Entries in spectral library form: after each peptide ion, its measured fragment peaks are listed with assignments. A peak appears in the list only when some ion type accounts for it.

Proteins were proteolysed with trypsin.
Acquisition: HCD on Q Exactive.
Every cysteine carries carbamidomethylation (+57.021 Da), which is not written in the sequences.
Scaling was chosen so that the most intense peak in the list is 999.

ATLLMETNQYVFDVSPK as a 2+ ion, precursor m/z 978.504
<peaks>
136.075  71 = immonium Y
147.112  104 = y1
155.081  61 = b2-18
173.092  61 = b2
226.154  70 = y2-18
244.165  291 = y2
268.165  999 = b3-18
286.175  237 = b3
310.212  49 = int TLL-18
328.222  57 = int TLL
331.197  470 = y3
371.263  100 = a4
399.259  199 = b4
430.265  149 = y4
512.292  49 = b5-18
530.298  48 = b5
545.292  170 = y5
692.360  240 = y6
791.431  116 = y7
954.488  147 = y8
1065.525  47 = y9-17
1082.552  62 = y9
1196.593  167 = y10
1297.641  252 = y11
1408.670  46 = y12-18
1426.682  288 = y12
1540.708  56 = y13-17
1557.718  260 = y13
1558.725  282 = y13 M+1
</peaks>
Conf.: 0.90

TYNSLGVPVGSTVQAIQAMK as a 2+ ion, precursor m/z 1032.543
<peaks>
147.112  46 = y1
197.128  18 = int VP
200.103  20 = int QA
201.123  35 = int SL
202.082  43 = int NS
228.134  18 = int VQ
237.122  69 = a2
242.149  20 = int IQ
258.144  47 = int SLG
265.118  56 = b2
278.113  20 = int YN
347.134  18 = int YNS-18
349.191  22 = y3
365.144  18 = int YNS
379.160  61 = b3
448.180  68 = b4-18
460.221  45 = y4-17
466.193  37 = b4
477.249  74 = y4
561.264  43 = b5-18
590.329  23 = y5
618.286  107 = b6-18
619.277  45 = b6-17
636.297  58 = b6
661.370  58 = y6
707.372  22 = a7
717.357  83 = b7-18
718.347  111 = b7-17
735.365  58 = b7
789.425  66 = y7
815.389  42 = b8-17
971.490  50 = b10-17
1133.598  115 = y11
1311.698  35 = y13-18
1312.684  20 = y13-17
1329.717  999 = y13
1485.807  127 = y15
</peaks>
Conf.: 0.99

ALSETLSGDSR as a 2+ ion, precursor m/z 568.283
<peaks>
84.045  578 = immonium E-18
86.097  999 = immonium L/I
102.055  44 = immonium E
157.133  737 = a2
158.093  28 = y1-17
175.119  227 = y1
185.128  251 = b2
254.150  83 = b3-18
262.151  468 = y2
272.157  56 = b3
300.119  38 = int SET-18
318.129  33 = int SET
434.199  96 = y4
467.220  27 = y9-18^2+
521.231  352 = y5
634.320  168 = y6
735.364  299 = y7
864.396  45 = y8
951.433  269 = y9
</peaks>
Conf.: 0.99